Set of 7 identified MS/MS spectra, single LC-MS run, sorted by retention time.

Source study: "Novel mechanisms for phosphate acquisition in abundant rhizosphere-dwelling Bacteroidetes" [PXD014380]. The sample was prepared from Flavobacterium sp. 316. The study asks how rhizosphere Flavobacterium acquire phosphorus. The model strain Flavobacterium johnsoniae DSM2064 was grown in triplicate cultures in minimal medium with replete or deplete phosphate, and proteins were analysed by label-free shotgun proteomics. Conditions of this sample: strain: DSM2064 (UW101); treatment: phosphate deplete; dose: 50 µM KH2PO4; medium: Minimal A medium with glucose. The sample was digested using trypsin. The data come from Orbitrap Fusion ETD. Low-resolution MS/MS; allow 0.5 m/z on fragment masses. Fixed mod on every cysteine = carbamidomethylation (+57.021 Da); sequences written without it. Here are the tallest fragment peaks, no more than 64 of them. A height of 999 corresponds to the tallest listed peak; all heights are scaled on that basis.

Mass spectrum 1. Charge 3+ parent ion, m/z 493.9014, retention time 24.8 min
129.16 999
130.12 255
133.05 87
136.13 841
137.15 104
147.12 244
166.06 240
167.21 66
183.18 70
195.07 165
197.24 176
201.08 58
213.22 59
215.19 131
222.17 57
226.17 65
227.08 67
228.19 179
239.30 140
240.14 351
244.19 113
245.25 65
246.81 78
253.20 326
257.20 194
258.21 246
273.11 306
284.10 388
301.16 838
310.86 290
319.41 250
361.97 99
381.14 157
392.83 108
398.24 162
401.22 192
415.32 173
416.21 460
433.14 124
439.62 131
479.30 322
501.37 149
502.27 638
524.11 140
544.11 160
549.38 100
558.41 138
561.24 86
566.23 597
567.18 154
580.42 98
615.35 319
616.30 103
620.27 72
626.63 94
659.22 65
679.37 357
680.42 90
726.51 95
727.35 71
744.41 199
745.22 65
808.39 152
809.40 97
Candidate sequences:
* YHDQKELSGM[+15.9949]QK (0.99)
Labelled peaks:
129.16 y1-H2O
136.13 immonium Y
301.16 b2
566.23 y5
416.21 b3
679.37 y6
240.14 y4++
479.30 y4
273.11 a2
258.21 y2-NH3
147.12 y1
257.20 y2-H2O
401.22 b6++
567.18 y5 iso1
808.39 y7
501.37 b8++
809.40 y7 iso1
680.42 y6 iso1

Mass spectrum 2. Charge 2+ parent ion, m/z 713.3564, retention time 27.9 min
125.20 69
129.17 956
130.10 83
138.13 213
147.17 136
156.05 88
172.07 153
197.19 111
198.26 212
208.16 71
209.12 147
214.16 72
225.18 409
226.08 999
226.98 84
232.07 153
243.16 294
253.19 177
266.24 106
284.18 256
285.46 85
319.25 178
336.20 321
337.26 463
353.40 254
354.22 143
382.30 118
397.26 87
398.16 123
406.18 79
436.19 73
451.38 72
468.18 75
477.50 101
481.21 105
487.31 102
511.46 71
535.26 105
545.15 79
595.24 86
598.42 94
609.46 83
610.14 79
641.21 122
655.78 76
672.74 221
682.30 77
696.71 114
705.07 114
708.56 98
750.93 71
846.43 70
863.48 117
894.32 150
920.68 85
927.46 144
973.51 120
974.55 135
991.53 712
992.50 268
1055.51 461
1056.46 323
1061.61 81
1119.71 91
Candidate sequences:
* QNKPWLNM[+15.9949]NHK (0.99)
Labelled peaks:
226.08 b2-NH3
129.17 y1-H2O
1055.51 y8
225.18 b2-H2O
1056.46 y8 iso1
243.16 b2
284.18 y2
353.40 b3-H2O
147.17 y1
398.16 y3
863.48 b7-H2O
266.24 y2-H2O
545.15 y4
468.18 b4
451.38 b4-NH3

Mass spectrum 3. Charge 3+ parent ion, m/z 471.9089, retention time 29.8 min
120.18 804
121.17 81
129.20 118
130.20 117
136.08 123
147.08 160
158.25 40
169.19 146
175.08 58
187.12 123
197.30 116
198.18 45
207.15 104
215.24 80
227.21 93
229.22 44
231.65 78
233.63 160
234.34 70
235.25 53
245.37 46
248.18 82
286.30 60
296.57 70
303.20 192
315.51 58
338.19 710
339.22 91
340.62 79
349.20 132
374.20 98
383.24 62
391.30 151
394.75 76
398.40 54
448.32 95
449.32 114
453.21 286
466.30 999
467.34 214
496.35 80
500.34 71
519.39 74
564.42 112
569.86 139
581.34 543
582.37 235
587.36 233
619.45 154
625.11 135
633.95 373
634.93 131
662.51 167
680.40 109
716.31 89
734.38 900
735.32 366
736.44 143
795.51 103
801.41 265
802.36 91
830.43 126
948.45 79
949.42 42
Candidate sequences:
* FSRVEDVDYRK (0.99)
Labelled peaks:
466.30 y3
734.38 b6
120.18 immonium F
581.34 y4
633.95 y10++
735.32 b6 iso1
582.37 y4 iso1
467.34 y3 iso1
303.20 y2
147.08 y1
233.63 y3++
619.45 b5
391.30 b3
136.08 immonium Y
129.20 y1-H2O
449.32 y3-NH3
680.40 y5
207.15 a2
795.51 y6
374.20 b3-NH3
448.32 y3-H2O
340.62 y5++
948.45 b8
286.30 y2-NH3
398.40 y6++
949.42 b8 iso1

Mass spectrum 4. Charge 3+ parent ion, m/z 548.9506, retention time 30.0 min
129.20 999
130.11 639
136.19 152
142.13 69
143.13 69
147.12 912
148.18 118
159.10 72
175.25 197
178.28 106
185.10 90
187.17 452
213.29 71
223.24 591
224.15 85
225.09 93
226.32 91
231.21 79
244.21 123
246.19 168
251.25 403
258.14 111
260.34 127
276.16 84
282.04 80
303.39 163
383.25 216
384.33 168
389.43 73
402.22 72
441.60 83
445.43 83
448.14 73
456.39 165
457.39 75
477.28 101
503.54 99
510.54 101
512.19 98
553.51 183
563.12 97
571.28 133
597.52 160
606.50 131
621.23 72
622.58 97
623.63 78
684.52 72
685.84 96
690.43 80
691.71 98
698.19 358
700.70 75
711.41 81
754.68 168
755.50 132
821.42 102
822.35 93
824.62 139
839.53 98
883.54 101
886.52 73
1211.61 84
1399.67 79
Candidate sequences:
* HIIRGEDTTTSMGVK (0.99)
Labelled peaks:
129.20 y1-H2O
147.12 y1
223.24 a2
251.25 b2
698.19 y13++
246.19 y2
754.68 y14++
303.39 y3
597.52 b11-H2O++
824.62 y8
606.50 b11++
821.42 b7
512.19 b9++
563.12 b10++
622.58 y6
1211.61 b11
1399.67 b13
700.70 b13++
402.22 b7-H2O++

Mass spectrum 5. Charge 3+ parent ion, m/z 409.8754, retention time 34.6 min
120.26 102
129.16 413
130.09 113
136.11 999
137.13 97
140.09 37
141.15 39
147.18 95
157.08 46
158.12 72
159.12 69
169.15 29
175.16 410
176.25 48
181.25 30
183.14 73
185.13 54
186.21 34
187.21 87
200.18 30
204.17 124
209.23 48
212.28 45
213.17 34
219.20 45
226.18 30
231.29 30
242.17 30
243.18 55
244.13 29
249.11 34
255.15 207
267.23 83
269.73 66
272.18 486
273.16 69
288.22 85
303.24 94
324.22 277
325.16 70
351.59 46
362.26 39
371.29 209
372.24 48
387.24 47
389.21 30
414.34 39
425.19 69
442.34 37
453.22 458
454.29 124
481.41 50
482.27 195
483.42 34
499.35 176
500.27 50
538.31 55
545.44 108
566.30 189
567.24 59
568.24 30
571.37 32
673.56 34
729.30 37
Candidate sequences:
* DAHEIYQVPR (0.99)
Labelled peaks:
136.11 immonium Y
272.18 y2
453.22 b4
175.16 y1
324.22 b3
371.29 y3
255.15 y2-NH3
482.27 y4-NH3
566.30 b5
499.35 y4
454.29 b4 iso1
187.21 b2
158.12 y1-NH3
567.24 b5 iso1
500.27 y4 iso1
372.24 y3 iso1
729.30 b6
483.42 y4-NH3 iso1
169.15 b2-H2O

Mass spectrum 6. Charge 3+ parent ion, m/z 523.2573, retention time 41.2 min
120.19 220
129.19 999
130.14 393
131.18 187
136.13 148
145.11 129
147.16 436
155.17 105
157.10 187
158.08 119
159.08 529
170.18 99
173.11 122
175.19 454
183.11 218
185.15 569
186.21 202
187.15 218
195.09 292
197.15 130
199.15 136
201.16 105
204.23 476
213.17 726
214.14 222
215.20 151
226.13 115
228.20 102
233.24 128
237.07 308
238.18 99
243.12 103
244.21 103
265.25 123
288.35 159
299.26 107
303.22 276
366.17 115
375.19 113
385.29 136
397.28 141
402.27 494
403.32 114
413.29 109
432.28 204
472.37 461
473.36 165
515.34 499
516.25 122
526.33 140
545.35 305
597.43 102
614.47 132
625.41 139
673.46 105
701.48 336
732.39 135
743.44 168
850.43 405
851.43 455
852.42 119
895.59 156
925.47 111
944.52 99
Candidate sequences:
* TYTMQPGGPYPSLR (0.90)
Labelled peaks:
472.37 y4 or y9++
175.19 y1
237.07 a2
157.10 y1-H2O
288.35 y2
136.13 immonium Y
625.41 b5
732.39 y6
265.25 b2
366.17 b3
375.19 y3
597.43 b11++

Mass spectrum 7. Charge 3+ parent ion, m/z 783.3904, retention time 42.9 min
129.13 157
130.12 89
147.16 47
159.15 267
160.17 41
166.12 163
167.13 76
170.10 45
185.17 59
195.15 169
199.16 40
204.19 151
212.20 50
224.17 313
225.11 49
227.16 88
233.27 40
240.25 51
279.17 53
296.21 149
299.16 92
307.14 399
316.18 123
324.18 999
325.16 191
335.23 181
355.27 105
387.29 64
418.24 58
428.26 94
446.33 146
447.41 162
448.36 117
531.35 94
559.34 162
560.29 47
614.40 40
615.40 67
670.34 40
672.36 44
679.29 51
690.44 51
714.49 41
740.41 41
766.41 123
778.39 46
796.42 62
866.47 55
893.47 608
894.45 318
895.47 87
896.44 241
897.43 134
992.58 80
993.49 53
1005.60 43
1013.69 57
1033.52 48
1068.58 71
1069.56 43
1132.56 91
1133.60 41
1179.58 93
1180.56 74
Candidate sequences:
* WHPEKPYGM[+15.9949]TLVPGGSFIMGK (0.90)
Labelled peaks:
324.18 b2
893.47 y9
894.45 y9 iso1
159.15 immonium W
335.23 y3
447.41 y9++
129.13 y1-H2O
204.19 y2
296.21 a2
992.58 y10
796.42 y8
993.49 y10 iso1
147.16 y1